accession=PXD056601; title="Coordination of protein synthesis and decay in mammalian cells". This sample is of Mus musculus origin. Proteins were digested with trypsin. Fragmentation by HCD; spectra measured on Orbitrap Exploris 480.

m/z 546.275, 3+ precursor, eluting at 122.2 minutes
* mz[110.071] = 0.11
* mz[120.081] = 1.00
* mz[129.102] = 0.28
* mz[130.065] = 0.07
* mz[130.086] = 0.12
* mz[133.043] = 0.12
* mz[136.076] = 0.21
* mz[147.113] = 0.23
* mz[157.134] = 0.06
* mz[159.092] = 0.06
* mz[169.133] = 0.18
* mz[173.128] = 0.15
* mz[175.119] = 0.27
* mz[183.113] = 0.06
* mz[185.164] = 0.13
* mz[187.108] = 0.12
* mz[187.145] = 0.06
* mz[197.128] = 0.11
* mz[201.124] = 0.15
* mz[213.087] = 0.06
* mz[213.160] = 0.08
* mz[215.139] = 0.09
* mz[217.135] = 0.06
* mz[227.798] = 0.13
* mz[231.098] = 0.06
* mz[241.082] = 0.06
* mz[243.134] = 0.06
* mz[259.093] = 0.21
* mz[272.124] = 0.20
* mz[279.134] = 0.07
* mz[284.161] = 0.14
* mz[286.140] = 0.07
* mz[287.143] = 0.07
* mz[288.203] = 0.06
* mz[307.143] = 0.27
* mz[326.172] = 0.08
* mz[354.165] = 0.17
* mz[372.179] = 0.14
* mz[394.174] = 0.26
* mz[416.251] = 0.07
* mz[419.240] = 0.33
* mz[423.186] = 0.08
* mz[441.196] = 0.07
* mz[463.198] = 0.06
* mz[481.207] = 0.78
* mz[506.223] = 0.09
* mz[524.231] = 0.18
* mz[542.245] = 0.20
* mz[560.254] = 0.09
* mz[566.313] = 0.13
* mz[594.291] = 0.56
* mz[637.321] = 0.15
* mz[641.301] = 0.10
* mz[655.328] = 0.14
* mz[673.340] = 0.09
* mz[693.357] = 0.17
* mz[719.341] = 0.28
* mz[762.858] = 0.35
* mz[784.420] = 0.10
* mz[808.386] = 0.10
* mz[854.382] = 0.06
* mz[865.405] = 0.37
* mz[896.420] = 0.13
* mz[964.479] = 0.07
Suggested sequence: EEISTLVGDVLSSC(cam)K 0.99
Chemical formula: C68H117N17O27S; Monoisotopic mass: 1635.8026 Da; Matched intensity: 45%; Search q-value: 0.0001; Species: Mus musculus; Observed mass: 1635.803 Da; Residues the ladder does not order: S4-T5
Ions assigned:
ion	m/z
y1-H2O	129.102
y1-NH3	130.086
imm. C(cam)	133.043
y1	147.113
a2	231.098
b2-H2O	241.082
b2	259.093
int VGD	272.124
y2	307.143
b3-H2O	354.165
b3	372.179
y3	394.174
b4-H2O	441.196
y4-H2O	463.198
y4	481.207
b5-H2O	542.245
b5	560.254
y5	594.291
b6-H2O	655.328
b6	673.340
y6	693.357
y7	808.386
y8	865.405
y9	964.479